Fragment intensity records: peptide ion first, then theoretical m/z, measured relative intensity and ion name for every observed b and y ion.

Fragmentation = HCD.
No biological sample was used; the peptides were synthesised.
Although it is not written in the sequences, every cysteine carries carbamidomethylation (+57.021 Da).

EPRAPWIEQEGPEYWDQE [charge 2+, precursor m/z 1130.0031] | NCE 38
mz 148.06 intensity 10 id y1
mz 227.10 intensity 100 id b2
mz 276.12 intensity 22 id y2
mz 383.20 intensity 37 id b3
mz 391.15 intensity 7 id y3
mz 454.24 intensity 25 id b4
mz 551.29 intensity 4 id b5
mz 577.23 intensity 8 id y4
mz 737.37 intensity 24 id b6
mz 850.46 intensity 50 id b7
mz 966.38 intensity 2 id y7
mz 979.50 intensity 35 id b8
mz 1107.56 intensity 31 id b9
mz 1236.60 intensity 22 id b10
mz 1293.62 intensity 19 id b11
mz 1390.68 intensity 16 id b12
mz 1519.72 intensity 24 id b13
mz 1682.78 intensity 3 id b14

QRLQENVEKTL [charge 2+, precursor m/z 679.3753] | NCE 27
mz 233.15 intensity 18 id y2
mz 361.24 intensity 20 id y3
mz 385.20 intensity 7 id b6(2+)
mz 434.74 intensity 10 id b7(2+)
mz 490.29 intensity 8 id y4
mz 526.31 intensity 6 id b4
mz 563.30 intensity 14 id b9(2+)
mz 613.83 intensity 81 id b10(2+)
mz 655.35 intensity 8 id b5
mz 703.40 intensity 4 id y6
mz 769.40 intensity 14 id b6
mz 868.46 intensity 40 id b7
mz 997.51 intensity 100 id b8
mz 1125.60 intensity 33 id b9

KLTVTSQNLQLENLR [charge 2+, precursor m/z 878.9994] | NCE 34
mz 175.12 intensity 88 id y1
mz 242.19 intensity 28 id b2
mz 288.20 intensity 14 id y2
mz 343.23 intensity 14 id b3
mz 402.25 intensity 27 id y3
mz 442.30 intensity 14 id b4
mz 531.29 intensity 22 id y4
mz 644.37 intensity 28 id y5
mz 758.44 intensity 21 id b7
mz 772.43 intensity 27 id y6
mz 885.52 intensity 42 id y7
mz 999.56 intensity 43 id y8
mz 1127.62 intensity 30 id y9
mz 1214.65 intensity 99 id y10
mz 1315.70 intensity 100 id y11
mz 1414.76 intensity 49 id y12
mz 1515.81 intensity 59 id y13

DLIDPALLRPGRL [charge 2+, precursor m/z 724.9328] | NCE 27
mz 229.12 intensity 2 id b2
mz 442.28 intensity 2 id y4
mz 496.82 intensity 100 id y9(2+)
mz 610.88 intensity 2 id y11(2+)
mz 659.39 intensity 1 id b12(2+)
mz 667.42 intensity 11 id y12(2+)

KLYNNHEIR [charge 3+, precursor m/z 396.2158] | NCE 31
mz 175.12 intensity 69 id y1
mz 277.66 intensity 27 id y4(2+)
mz 288.20 intensity 56 id y2
mz 334.68 intensity 10 id y5(2+)
mz 391.70 intensity 41 id y6(2+)
mz 417.25 intensity 48 id y3
mz 473.23 intensity 100 id y7(2+)
mz 529.77 intensity 68 id y8(2+)
mz 554.30 intensity 30 id y4
mz 633.34 intensity 5 id b5
mz 668.35 intensity 26 id y5
mz 782.39 intensity 53 id y6
mz 945.45 intensity 12 id y7

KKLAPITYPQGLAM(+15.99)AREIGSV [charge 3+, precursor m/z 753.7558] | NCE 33
mz 118.09 intensity 48 id y1
mz 129.10 intensity 48 id b2(2+)
mz 205.12 intensity 54 id y2
mz 257.20 intensity 33 id b2
mz 262.14 intensity 14 id y3
mz 269.69 intensity 2 id b5(2+)
mz 326.23 intensity 2 id b6(2+)
mz 370.28 intensity 16 id b3
mz 375.22 intensity 4 id y4
mz 376.76 intensity 8 id b7(2+)
mz 441.32 intensity 69 id b4
mz 506.81 intensity 7 id b9(2+)
mz 538.37 intensity 9 id b5
mz 599.35 intensity 19 id b11(2+)
mz 624.32 intensity 8 id y12(2+)
mz 651.46 intensity 27 id b6
mz 660.37 intensity 29 id y6
mz 672.85 intensity 88 id y13(2+)
mz 691.41 intensity 7 id b13(2+)
mz 731.40 intensity 51 id y7
mz 752.50 intensity 52 id b7
mz 754.38 intensity 31 id y14(2+)
mz 878.44 intensity 48 id y8
mz 915.57 intensity 100 id b8
mz 943.02 intensity 7 id b17(2+)
mz 949.48 intensity 80 id y9
mz 999.56 intensity 15 id b18(2+)
mz 1028.07 intensity 9 id b19(2+)
mz 1062.56 intensity 18 id y10
mz 1119.58 intensity 62 id y11
mz 1197.70 intensity 8 id b11
mz 1247.64 intensity 15 id y12
mz 1310.78 intensity 4 id b12
mz 1344.69 intensity 25 id y13

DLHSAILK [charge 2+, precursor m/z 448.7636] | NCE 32
mz 147.11 intensity 87 id y1
mz 260.20 intensity 36 id y2
mz 334.71 intensity 100 id y6(2+)
mz 366.18 intensity 42 id b3
mz 391.25 intensity 15 id y7(2+)
mz 444.32 intensity 9 id y4
mz 453.21 intensity 28 id b4
mz 524.25 intensity 76 id b5
mz 531.35 intensity 61 id y5
mz 637.33 intensity 52 id b6
mz 668.41 intensity 49 id y6

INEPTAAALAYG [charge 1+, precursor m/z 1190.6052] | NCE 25
mz 228.13 intensity 2 id b2
mz 239.10 intensity 1 id y2
mz 310.14 intensity 2 id y3
mz 357.18 intensity 5 id b3
mz 494.26 intensity 1 id y5
mz 555.28 intensity 2 id b5
mz 565.30 intensity 3 id y6
mz 626.31 intensity 21 id b6
mz 636.34 intensity 10 id y7
mz 697.35 intensity 47 id b7
mz 737.38 intensity 1 id y8
mz 768.39 intensity 99 id b8
mz 834.44 intensity 24 id y9
mz 881.47 intensity 75 id b9
mz 952.51 intensity 100 id b10
mz 963.48 intensity 5 id y10
mz 1115.57 intensity 47 id b11

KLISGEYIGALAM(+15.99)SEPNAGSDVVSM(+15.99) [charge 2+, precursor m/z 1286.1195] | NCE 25
mz 166.05 intensity 6 id y1
mz 253.09 intensity 26 id y2
mz 352.15 intensity 20 id y3
mz 355.27 intensity 10 id b3
mz 442.30 intensity 5 id b4
mz 451.22 intensity 6 id y4
mz 499.32 intensity 2 id b5
mz 566.25 intensity 6 id y5
mz 628.37 intensity 10 id b6
mz 653.28 intensity 6 id y6
mz 710.30 intensity 16 id y7
mz 781.34 intensity 11 id y8
mz 791.43 intensity 17 id b7
mz 895.38 intensity 3 id y9
mz 904.51 intensity 53 id b8
mz 931.47 intensity 6 id b18(2+)
mz 959.98 intensity 2 id b19(2+)
mz 961.54 intensity 9 id b9
mz 992.44 intensity 100 id y10
mz 1003.50 intensity 3 id b20(2+)
mz 1032.57 intensity 25 id b10
mz 1061.01 intensity 14 id b21(2+)
mz 1110.55 intensity 40 id b22(2+)
mz 1121.48 intensity 6 id y11
mz 1145.66 intensity 37 id b11
mz 1160.08 intensity 51 id b23(2+)
mz 1203.60 intensity 17 id b24(2+)
mz 1208.51 intensity 9 id y12
mz 1216.69 intensity 18 id b12
mz 1355.55 intensity 5 id y13
mz 1363.73 intensity 10 id b13
mz 1426.58 intensity 6 id y14
mz 1450.76 intensity 3 id b14
mz 1539.67 intensity 2 id y15
mz 1579.80 intensity 9 id b15

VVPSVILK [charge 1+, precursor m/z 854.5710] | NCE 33
mz 147.11 intensity 8 id y1
mz 199.14 intensity 5 id b2
mz 260.20 intensity 11 id y2
mz 296.20 intensity 2 id b3
mz 373.28 intensity 22 id y3
mz 383.23 intensity 10 id b4
mz 472.35 intensity 6 id y4
mz 482.30 intensity 8 id b5
mz 559.38 intensity 2 id y5
mz 595.38 intensity 15 id b6
mz 656.43 intensity 100 id y6
mz 708.47 intensity 4 id b7
mz 755.50 intensity 6 id y7

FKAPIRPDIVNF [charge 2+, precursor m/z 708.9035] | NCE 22
mz 276.17 intensity 88 id b2
mz 280.13 intensity 50 id y2
mz 347.21 intensity 50 id b3
mz 569.34 intensity 25 id b10(2+)
mz 626.36 intensity 100 id b11(2+)
mz 635.37 intensity 25 id y11(2+)
mz 1070.60 intensity 88 id y9
mz 1137.68 intensity 50 id b10
mz 1141.64 intensity 88 id y10